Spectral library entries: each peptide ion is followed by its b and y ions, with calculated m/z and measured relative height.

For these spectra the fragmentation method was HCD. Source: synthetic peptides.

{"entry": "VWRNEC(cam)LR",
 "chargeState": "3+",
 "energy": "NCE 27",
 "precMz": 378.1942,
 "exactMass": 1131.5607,
 "peaks": [[175.119, 3, "y1"], [288.203, 2, "y2"], [424.214, 17, "y6(2+)"], [448.234, 3, "y3"], [517.253, 100, "y7(2+)"], [691.319, 3, "y5"]]}

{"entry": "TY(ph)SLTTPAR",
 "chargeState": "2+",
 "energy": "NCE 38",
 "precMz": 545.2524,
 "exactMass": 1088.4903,
 "peaks": [[175.119, 36, "y1"], [246.156, 2, "y2"], [343.209, 51, "y3"], [345.085, 69, "b2"], [432.117, 32, "b3"], [444.257, 30, "y4"], [545.304, 79, "y5"], [658.388, 29, "y6"], [745.420, 100, "y7"], [988.450, 14, "y8"]]}

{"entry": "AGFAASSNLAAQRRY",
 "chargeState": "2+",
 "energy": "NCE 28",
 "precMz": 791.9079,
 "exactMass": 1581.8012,
 "peaks": [[276.134, 94, "b3"], [338.182, 29, "y2"], [347.171, 76, "b4"], [418.208, 36, "b5"], [439.254, 5, "y7(2+)"], [494.283, 5, "y3"], [496.275, 7, "y8(2+)"], [505.241, 13, "b6"], [539.791, 13, "y9(2+)"], [583.307, 15, "y10(2+)"], [592.273, 5, "b7"], [618.826, 16, "y11(2+)"], [654.344, 20, "y12(2+)"], [701.371, 100, "b14(2+)"], [706.315, 6, "b8"], [727.879, 18, "y13(2+)"], [756.389, 12, "y14(2+)"], [764.416, 12, "y6"], [819.400, 19, "b9"], [890.437, 7, "b10"], [991.543, 4, "y8"], [1078.575, 7, "y9"], [1165.607, 9, "y10"], [1236.644, 6, "y11"], [1245.633, 12, "b13"]]}

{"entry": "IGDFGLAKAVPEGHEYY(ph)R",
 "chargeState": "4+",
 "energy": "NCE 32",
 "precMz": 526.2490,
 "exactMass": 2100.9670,
 "peaks": [[171.113, 7, "b2"], [175.119, 3, "y1"], [286.140, 2, "b3"], [424.160, 14, "y5(2+)"], [452.671, 24, "y6(2+)"], [476.882, 2, "y11(3+)"], [490.230, 7, "b5"], [538.255, 3, "y13(3+)"], [557.263, 15, "y14(3+)"], [565.719, 64, "y8(2+)"], [581.212, 10, "y3"], [606.285, 41, "y15(3+)"], [615.253, 7, "y9(2+)"], [644.628, 17, "y16(3+)"], [650.772, 9, "y10(2+)"], [663.635, 100, "y17(3+)"], [674.351, 2, "b7"], [710.255, 19, "y4"], [714.819, 18, "y11(2+)"], [750.338, 22, "y12(2+)"], [761.388, 3, "b15(2+)"], [806.880, 5, "y13(2+)"], [835.390, 16, "y14(2+)"], [847.313, 4, "y5"], [904.335, 10, "y6"], [908.925, 3, "y15(2+)"], [1033.377, 3, "y7"], [1130.430, 32, "y8"], [1229.499, 2, "y9"], [1300.536, 2, "y10"]]}

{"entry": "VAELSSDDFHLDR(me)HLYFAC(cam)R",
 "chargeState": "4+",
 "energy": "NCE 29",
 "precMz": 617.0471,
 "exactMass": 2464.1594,
 "peaks": [[171.113, 46, "b2"], [175.119, 2, "y1"], [300.155, 21, "b3"], [406.187, 1, "y3"], [413.239, 1, "b4"], [483.734, 1, "y7(2+)"], [501.254, 4, "y11(3+)"], [550.277, 13, "y12(3+)"], [553.255, 6, "y4"], [568.793, 13, "y8(2+)"], [588.619, 7, "y13(3+)"], [626.306, 9, "y9(2+)"], [626.962, 9, "y14(3+)"], [655.972, 30, "y15(3+)"], [682.848, 13, "y10(2+)"], [684.983, 100, "y16(3+)"], [702.330, 4, "b7"], [716.318, 11, "y5"], [722.678, 68, "y17(3+)"], [751.378, 18, "y11(2+)"], [765.692, 43, "y18(3+)"], [789.371, 43, "y19(3+)"], [824.912, 11, "y12(2+)"], [829.403, 4, "y6"], [882.425, 11, "y13(2+)"], [939.939, 13, "y14(2+)"], [966.461, 3, "y7"], [983.455, 22, "y15(2+)"], [1026.971, 58, "y16(2+)"], [1083.513, 12, "y17(2+)"]]}

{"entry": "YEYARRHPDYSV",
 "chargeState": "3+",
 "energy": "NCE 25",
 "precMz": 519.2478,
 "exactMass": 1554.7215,
 "peaks": [[118.086, 23, "y1"], [205.118, 15, "y2"], [293.113, 8, "b2"], [368.182, 2, "y3"], [488.741, 8, "b7(2+)"], [550.783, 3, "y9(2+)"], [580.261, 3, "y5"], [594.781, 42, "b9(2+)"], [632.315, 44, "y10(2+)"], [676.313, 46, "b10(2+)"], [696.836, 25, "y11(2+)"], [719.829, 100, "b11(2+)"]]}

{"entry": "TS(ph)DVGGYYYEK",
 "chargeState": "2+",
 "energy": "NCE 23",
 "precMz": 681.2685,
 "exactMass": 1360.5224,
 "peaks": [[147.113, 8, "y1"], [269.053, 6, "b2"], [276.155, 6, "y2"], [384.080, 6, "b3"], [439.219, 10, "y3"], [483.149, 13, "b4"], [602.282, 14, "y4"], [765.345, 7, "y5"], [822.367, 18, "y6"], [879.388, 100, "y7"], [978.457, 16, "y8"], [1093.484, 13, "y9"], [1215.424, 2, "b10"], [1260.482, 3, "y10"]]}